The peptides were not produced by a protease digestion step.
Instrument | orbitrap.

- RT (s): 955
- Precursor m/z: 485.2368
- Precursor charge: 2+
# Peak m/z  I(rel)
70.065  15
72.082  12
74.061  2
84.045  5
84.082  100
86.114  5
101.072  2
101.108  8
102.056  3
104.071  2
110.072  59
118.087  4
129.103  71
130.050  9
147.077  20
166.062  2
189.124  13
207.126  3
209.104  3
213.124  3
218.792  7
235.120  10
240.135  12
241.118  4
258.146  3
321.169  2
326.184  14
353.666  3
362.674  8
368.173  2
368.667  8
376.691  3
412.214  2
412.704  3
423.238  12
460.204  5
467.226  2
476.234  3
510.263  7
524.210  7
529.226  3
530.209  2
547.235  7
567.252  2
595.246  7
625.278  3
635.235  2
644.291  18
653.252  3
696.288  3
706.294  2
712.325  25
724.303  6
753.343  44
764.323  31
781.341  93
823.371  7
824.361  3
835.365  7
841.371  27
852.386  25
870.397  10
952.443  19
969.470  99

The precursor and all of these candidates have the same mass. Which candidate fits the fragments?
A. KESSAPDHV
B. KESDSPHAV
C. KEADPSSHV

Best fit: B
Matches among the b and y ions: 6 for A, 13 for B and 5 for C.

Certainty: firm
Matched peaks: imm P 70.07, imm V 72.08, imm E-H2O 84.05, imm K-NH3 84.08, a1 101.11, imm E 102.06, imm H 110.07, y1 118.09, y2 189.12, PH-CO internal 207.13, HA internal 209.10, PH internal 235.12, b2-H2O 240.14, b2-NH3 241.12, b2 258.15, y3 326.18, y4 423.24, b4 460.20, prec-H2O²⁺ 476.23, y5 510.26, b5-H2O 529.23, b5-NH3 530.21, b5 547.24, b6 644.29, y7 712.33, b7-NH3 764.32, b7 781.34, y8-H2O 823.37, b8-NH3 835.37, y8 841.37, b8 852.39, prec 969.47